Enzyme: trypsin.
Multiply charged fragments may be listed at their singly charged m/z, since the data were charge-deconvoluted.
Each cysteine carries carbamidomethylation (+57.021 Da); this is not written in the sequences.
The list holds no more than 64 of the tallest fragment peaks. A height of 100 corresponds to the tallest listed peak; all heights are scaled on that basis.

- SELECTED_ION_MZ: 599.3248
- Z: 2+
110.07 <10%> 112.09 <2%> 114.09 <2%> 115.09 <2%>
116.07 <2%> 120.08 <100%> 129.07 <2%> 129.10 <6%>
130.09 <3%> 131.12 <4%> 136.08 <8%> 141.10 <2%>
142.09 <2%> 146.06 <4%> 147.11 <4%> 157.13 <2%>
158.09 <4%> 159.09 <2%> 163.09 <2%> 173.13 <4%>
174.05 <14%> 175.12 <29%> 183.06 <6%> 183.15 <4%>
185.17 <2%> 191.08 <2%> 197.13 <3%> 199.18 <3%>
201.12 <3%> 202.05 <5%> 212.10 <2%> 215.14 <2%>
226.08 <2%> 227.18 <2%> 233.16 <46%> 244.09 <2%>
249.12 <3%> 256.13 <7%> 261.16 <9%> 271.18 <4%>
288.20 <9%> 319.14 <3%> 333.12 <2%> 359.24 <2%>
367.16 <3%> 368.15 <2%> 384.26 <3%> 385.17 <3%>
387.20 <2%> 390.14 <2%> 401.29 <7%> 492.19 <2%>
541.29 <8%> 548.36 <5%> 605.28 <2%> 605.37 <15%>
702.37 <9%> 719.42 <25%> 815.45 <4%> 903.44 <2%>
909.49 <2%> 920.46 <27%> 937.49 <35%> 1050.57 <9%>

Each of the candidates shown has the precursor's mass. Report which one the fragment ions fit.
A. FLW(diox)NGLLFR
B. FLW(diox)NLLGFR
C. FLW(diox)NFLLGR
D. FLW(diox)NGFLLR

FLW(diox)NGFLLR, listed as D. Matched ions (b and y): 7 for A, 6 for B, 6 for C and 9 for D.

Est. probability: 90%
Peak labels:
112.09 → Imm-R-NH3
120.08 → Imm-F
158.09 → y1-NH3
159.09 → Imm-W
175.12 → y1
199.18 → int(LL-CO)
227.18 → int(LL)
233.16 → a2
261.16 → b2
271.18 → y2-NH3
288.20 → y2
319.14 → int(NGF)
333.12 → int(W(diox)N)
384.26 → y3-NH3
390.14 → int(W(diox)NG)
401.29 → y3
548.36 → y4
605.37 → y5
719.42 → y6
920.46 → y7-NH3
937.49 → y7
1050.57 → y8